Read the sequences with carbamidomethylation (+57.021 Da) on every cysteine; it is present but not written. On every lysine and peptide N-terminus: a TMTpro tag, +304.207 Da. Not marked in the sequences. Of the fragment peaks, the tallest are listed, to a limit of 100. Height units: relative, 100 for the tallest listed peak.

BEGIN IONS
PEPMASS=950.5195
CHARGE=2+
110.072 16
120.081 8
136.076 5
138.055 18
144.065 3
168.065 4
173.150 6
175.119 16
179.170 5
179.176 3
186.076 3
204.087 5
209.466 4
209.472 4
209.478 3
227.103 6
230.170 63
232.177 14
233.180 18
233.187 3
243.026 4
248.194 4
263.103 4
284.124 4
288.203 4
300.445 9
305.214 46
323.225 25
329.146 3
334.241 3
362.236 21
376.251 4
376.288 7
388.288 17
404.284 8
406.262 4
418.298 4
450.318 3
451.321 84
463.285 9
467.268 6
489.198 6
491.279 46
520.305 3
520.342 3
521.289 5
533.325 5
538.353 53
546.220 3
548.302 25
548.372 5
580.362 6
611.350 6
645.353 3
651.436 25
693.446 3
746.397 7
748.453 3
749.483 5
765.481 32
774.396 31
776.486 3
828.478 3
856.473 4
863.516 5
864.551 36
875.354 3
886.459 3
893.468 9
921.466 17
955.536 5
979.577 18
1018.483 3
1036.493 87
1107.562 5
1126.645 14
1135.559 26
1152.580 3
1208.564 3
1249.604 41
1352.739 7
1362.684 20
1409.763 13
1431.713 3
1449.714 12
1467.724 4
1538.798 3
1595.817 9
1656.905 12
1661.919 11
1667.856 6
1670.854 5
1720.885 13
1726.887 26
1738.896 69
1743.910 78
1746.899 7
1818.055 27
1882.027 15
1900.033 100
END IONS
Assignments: 120.081 = imm. F, 227.103 = int(PE), 263.103 = int(FD), 284.124 = int(EGP), 305.214 = cleaved tag, 329.146 = int(DVN), 334.241 = a1, 362.236 = b1, 451.321 = y1, 463.285 = a2, 489.198 = int(PEFD), 491.279 = b2, 520.305 = a3, 520.342 = y2-18, 538.353 = y2, 548.302 = b3, 645.353 = b4, 651.436 = y3, 746.397 = a5, 748.453 = y4-17, 765.481 = y4, 774.396 = b5, 864.551 = y5, 893.468 = a6, 921.466 = b6, 979.577 = y6, 1018.483 = b7-18, 1036.493 = b7, 1107.562 = a8, 1126.645 = y7, 1135.559 = b8, 1249.604 = b9, 1352.739 = y9, 1362.684 = b10, 1409.763 = y10, 1431.713 = b11-18, 1449.714 = b11, 1538.798 = y11, 1900.033 = p
Call: GEGPEFDVNLSK
Confidence in the match: firm
Mods: only the fixed ones
Molecular formula: C72[13C]14H136N16[15N]4O27
Calculated mass: 1899.0235 Da
Precursor mass error: +0.5 ppm
Explained intensity: 57%
Protein match: Neuroblast differentiation-associated protein AHNAK (AHNAK, Q09666)
Taxon: Homo sapiens
Order taken from the database: none

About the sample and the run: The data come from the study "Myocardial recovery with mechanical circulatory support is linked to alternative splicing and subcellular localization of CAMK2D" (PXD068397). The specimen is from Homo sapiens. Enzyme: trypsin. The instrument in this experiment was Q Exactive HF-X. These are deconvoluted peaks, so an ion of higher charge, the precursor included, can appear at its 1+ m/z.